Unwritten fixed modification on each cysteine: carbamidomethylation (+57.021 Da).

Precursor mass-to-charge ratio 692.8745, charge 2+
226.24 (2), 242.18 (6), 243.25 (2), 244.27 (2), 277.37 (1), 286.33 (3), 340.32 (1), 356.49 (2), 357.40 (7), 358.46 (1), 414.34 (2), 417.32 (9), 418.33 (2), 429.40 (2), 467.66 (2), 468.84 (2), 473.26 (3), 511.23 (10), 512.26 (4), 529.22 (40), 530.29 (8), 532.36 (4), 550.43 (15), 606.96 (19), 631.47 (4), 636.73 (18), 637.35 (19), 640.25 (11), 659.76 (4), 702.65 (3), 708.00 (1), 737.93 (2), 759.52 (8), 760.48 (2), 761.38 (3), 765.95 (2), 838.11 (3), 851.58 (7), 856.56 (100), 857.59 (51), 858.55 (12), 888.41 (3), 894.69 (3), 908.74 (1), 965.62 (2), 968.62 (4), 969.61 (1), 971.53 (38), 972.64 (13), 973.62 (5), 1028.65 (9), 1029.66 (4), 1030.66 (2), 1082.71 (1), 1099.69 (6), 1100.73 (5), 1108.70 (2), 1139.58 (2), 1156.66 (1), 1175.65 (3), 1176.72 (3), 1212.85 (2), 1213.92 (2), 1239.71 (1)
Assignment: TALKDPGAVDLER (confidence 0.99)
Monoisotopic mass: 1383.7358 Da; Error: -1.0 ppm; Intensity explained: 66%; Protein: MIF4G domain-containing protein (Mif4gd, Q3UBZ5); Residues: 24-36; Organism: Mus musculus; Observed mass: 1383.734 Da; Order taken from the database: T1-A2, G7-A8, L11-R13
Interpreted peaks: 417.32 (y3); 418.33 (y3 13C); 511.23 (b5-18); 529.22 (b5); 530.29 (b5 13C); 532.36 (y4); 550.43 (y10^2+); 606.96 (y11^2+); 631.47 (y5); 759.52 (y7); 760.48 (y7 13C); 856.56 (y8); 857.59 (y8 13C); 968.62 (b10); 969.61 (b10 13C); 971.53 (y9); 972.64 (y9 13C); 1099.69 (y10); 1100.73 (y10 13C)

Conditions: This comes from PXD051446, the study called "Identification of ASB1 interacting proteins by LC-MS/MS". The sample material stems from Mus musculus. Recorded for this sample: material: testis; treatment: anti-ASB1 immunoprecipitation; extract: immunoprecipitate, in-gel tryptic digest. Enzyme used for proteolysis: trypsin. The measurements were made on LTQ Orbitrap Velos. The fragment scans are low resolution (about ±0.5 m/z).